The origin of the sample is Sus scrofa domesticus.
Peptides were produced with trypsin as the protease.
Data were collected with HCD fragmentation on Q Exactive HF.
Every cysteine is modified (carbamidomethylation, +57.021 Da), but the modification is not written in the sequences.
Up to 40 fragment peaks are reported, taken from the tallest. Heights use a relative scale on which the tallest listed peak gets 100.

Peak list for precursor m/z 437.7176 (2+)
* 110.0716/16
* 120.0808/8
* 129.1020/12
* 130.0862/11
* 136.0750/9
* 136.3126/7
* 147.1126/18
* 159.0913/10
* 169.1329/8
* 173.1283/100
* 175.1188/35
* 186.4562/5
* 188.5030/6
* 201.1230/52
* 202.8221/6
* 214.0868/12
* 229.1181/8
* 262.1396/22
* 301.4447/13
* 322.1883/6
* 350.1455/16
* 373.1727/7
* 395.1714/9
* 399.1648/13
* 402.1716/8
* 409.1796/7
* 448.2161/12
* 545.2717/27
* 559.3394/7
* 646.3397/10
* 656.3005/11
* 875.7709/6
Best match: SLEPWDK
Posterior probability: 99%
Explained intensity: 58%
Bond coverage: 5 of 6
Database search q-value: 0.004
Stretches of unproven order: S1-L2
Ion assignments:
129.1020: y1-H2O
130.0862: y1-NH3
147.1126: y1
159.0913: imm W
173.1283: a2
201.1230: b2
262.1396: y2
399.1648: internal PWD
448.2161: y3
545.2717: y4
656.3005: y5-H2O